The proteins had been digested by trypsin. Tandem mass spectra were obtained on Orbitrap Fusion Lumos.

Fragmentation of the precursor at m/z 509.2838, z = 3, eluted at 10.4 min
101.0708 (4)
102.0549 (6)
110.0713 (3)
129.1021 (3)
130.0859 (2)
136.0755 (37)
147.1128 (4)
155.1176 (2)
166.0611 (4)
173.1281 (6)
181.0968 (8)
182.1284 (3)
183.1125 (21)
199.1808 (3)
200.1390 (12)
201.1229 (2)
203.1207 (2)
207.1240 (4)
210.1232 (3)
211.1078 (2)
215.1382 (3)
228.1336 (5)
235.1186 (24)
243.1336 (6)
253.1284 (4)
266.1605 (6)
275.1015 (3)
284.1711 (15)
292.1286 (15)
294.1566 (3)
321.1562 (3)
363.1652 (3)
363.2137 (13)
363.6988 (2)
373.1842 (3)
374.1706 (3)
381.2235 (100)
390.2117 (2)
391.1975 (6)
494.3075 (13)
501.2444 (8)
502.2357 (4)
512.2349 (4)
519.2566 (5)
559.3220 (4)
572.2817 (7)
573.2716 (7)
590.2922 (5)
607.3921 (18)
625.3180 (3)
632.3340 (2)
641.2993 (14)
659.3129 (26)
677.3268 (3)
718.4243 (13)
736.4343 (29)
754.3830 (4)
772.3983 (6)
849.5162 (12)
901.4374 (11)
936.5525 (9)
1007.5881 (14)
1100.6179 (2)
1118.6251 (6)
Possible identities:
1. QVYQASLELIPHK (prob. 99%)
Theoretical neutral mass: 1524.8300 Da; Precursor mass error: -0.3 ppm; Share of listed intensity explained: 88%; Observed mass: 1524.830 Da; Stretches of unproven order: Q1-V2
Fragment annotation: 381.2235: y(3), 136.0755: immonium Y, 736.4343: y(6), 659.3129: b(6)-H2O, 235.1186: internal PH, 183.1125: internal SL-H2O, 607.3921: y(5), 284.1711: y(2), 292.1286: internal YQ, 1007.5881: y(9), 718.4243: y(6)-H2O, 363.2137: y(3)-H2O, 494.3075: y(4), 849.5162: y(7), 200.1390: a(2), 901.4374: b(8)-H2O, 936.5525: y(8), 501.2444: b(4)-H2O, 572.2817: b(5)-H2O, 573.2716: b(5)-NH3, 102.0549: immonium E, 1118.6251: y(10)-NH3, 391.1975: b(3), 243.1336: internal LE, 772.3983: b(7)-H2O, 173.1281: internal SL-CO, 266.1605: y(2)-H2O, 519.2566: b(4), 228.1336: b(2), 590.2922: b(5), 147.1128: y(1), 101.0708: a(1), 559.3220: y(10)-H2O 2+, 207.1240: internal PH-CO, 363.1652: internal YQA, 129.1021: y(1)-H2O, 677.3268: b(6), 210.1232: b(2)-H2O, 110.0713: immonium H, 374.1706: b(3)-NH3, 215.1382: internal LE-CO, 373.1842: b(3)-H2O, 201.1229: internal SL, 130.0859: y(1)-NH3, 211.1078: b(2)-NH3